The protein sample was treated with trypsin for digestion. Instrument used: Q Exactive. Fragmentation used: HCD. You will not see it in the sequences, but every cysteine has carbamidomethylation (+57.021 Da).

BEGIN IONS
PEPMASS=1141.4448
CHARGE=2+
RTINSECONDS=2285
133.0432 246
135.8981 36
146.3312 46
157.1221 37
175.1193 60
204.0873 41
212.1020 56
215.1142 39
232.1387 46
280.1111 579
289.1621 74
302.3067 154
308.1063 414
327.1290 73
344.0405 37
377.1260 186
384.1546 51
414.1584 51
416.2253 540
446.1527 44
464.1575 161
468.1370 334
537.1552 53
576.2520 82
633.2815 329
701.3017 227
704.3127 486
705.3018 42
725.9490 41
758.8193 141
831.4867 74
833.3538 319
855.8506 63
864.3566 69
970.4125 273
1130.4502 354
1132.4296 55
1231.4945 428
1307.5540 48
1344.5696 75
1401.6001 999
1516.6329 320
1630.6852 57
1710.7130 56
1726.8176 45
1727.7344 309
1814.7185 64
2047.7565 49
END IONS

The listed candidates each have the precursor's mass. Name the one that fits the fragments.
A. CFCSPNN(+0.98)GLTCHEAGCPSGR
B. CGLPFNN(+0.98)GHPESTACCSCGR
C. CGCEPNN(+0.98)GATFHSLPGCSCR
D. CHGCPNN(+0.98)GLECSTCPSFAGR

A, CFCSPNN(+0.98)GLTCHEAGCPSGR.

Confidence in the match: high
Fragment annotation:
- 133.0432: a1
- 175.1193: y1
- 212.1020: PN internal
- 215.1142: y2-NH3
- 232.1387: y2
- 280.1111: a2
- 308.1063: b2
- 327.1290: PNN(+0.98) internal
- 384.1546: PNN(+0.98)G internal
- 416.2253: y4
- 468.1370: b3
- 537.1552: b4-H2O
- 576.2520: y5
- 633.2815: y6
- 701.3017: y13++
- 704.3127: y7
- 758.8193: y14++
- 833.3538: y8
- 855.8506: y16-NH3++
- 864.3566: y16++
- 970.4125: y9
- 1130.4502: y10
- 1132.4296: parent-H2O++
- 1231.4945: y11
- 1344.5696: y12
- 1401.6001: y13
- 1516.6329: y14
- 1630.6852: y15
- 1710.7130: y16-NH3
- 1727.7344: y16
- 1814.7185: y17